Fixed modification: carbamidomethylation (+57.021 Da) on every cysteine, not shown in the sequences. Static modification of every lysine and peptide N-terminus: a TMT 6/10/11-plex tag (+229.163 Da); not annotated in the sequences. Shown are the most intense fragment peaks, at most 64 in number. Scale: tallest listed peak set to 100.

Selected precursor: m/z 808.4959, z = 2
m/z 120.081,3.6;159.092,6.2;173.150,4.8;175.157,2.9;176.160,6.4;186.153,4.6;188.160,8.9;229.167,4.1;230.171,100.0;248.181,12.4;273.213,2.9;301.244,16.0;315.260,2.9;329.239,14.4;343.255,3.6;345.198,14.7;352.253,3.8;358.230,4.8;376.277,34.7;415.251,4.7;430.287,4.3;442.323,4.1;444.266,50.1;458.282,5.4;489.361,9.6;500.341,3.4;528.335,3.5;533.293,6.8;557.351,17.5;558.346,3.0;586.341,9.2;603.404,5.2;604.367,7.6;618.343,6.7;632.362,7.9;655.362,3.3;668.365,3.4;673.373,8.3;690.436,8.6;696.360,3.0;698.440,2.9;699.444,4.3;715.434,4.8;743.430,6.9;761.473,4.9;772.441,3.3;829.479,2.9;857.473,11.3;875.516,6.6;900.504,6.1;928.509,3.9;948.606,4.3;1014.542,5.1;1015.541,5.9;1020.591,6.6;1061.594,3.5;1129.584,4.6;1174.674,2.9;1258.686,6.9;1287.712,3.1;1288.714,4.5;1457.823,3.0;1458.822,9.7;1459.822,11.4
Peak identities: 230.171 is whole tag, 345.198 is b1, 376.277 is y1, 430.287 is a2, 458.282 is b2, 489.361 is y2, 558.346 is a3, 586.341 is b3, 655.362 is b4-H2O, 673.373 is b4, 772.441 is b5, 900.504 is b6, 1014.542 is b7, 1015.541 is b7 iso1
What it could be:
1. DLQSVQNLLK - 99%
Modified residues: only the fixed ones
Molecular formula: C66[13C]8H128N16[15N]2O21
Precursor error: +3.8 ppm
Cleavages seen: 9 of 9
Measured neutral mass: 1614.977 Da
Order not fixed by the main ion series: none

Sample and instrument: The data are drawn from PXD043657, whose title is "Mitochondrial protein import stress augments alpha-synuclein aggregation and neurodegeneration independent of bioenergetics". The sample is from Mus musculus. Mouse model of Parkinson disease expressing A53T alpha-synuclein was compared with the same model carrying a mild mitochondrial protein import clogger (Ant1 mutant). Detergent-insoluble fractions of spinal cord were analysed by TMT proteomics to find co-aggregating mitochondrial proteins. The digesting enzyme was trypsin. Mass spectrometer used: Orbitrap Fusion Lumos.